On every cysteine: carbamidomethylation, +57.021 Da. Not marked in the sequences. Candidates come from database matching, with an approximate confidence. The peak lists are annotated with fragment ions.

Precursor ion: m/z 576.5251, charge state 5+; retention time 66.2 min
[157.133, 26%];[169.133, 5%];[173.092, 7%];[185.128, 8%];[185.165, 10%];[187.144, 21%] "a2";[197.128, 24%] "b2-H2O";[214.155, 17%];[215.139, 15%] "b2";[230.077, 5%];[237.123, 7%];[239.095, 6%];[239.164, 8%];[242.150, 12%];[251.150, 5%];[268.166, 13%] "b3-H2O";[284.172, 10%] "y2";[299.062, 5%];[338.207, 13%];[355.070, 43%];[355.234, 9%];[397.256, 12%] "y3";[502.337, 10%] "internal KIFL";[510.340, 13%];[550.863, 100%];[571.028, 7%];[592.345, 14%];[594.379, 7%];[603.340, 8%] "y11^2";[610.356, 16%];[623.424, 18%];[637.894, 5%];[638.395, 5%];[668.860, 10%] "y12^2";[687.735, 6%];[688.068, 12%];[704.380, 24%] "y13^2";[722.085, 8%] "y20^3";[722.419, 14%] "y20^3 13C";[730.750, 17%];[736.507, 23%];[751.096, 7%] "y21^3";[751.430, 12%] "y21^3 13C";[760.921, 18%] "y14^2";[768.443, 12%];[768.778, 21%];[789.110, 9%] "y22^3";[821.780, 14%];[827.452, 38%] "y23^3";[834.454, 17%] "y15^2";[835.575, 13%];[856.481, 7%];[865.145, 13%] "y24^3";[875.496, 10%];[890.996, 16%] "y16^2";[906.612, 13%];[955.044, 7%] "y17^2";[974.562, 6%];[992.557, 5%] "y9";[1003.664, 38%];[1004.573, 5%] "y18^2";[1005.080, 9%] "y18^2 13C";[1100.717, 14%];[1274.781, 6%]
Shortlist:
1. LTAIDNSGVVKIFLAMGRPADIAQLHK - firm
Modified residues: none; Elemental formula: C129H216N36O36S; Monoisotopic mass: 2877.5899 Da; Intensity explained: 36%; Bonds covered: 17 of 26; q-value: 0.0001; Protein's organism: Drosophila melanogaster
Further peaks fit a co-eluting peptide: QLLVSSPPAVLILHLK (3+, m/z 576.70): b2 242.150, b3 355.234, y4 510.340, y5 623.424, y6 736.507, y7 835.575, y8 906.612, y9 1003.664, y10 1100.717, y12 1274.781

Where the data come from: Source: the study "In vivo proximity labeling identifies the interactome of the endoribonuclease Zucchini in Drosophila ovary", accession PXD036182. Species sampled: Drosophila melanogaster. Sample details: material: ovary; genotype: transgenic Zucchini-TurboID; treatment: bait: Zucchini-TurboID; extract: streptavidin-enriched biotinylated peptides. The enzyme used for digestion was trypsin. Instrument used: Orbitrap Eclipse. Fragmentation used: HCD.